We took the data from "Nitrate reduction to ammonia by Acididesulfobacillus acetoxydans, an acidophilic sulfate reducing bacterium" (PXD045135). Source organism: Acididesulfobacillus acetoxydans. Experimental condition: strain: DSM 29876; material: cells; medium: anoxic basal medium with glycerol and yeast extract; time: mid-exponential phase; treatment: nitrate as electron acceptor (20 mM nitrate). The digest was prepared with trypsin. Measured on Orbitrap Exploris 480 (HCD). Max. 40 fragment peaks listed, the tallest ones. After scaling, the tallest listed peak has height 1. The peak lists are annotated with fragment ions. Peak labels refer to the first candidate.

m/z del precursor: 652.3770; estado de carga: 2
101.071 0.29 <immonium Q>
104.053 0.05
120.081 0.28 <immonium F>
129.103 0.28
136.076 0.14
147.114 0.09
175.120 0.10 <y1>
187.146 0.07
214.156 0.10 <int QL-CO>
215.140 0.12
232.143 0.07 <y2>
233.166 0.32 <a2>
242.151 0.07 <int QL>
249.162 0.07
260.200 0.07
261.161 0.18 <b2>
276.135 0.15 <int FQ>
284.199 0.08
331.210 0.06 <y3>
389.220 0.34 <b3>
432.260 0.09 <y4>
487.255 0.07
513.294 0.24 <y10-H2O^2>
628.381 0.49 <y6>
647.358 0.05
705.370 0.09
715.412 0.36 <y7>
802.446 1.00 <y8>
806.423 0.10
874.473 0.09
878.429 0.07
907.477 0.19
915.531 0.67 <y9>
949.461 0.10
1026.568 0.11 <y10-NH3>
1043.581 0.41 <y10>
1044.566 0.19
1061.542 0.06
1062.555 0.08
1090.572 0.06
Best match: LFQLSSPVTVGR (prob. 99%)
Modified residues: none
Elemental formula: C59H98N16O17
Theoretical neutral mass: 1302.7296 Da
From protein: Stage V sporulation protein B (DEACI_2067, A0A8S0WYC4)
Protein positions: 234-245
Organism: Acididesulfobacillus acetoxydans
Observed mass: 1302.739 Da
Order taken from the database: L1-F2, P7-V8
Likely also present: LGLITTGGTIAMR [z=2] - b3 (284.199), y7 (705.370), y8 (806.423), y9 (907.477)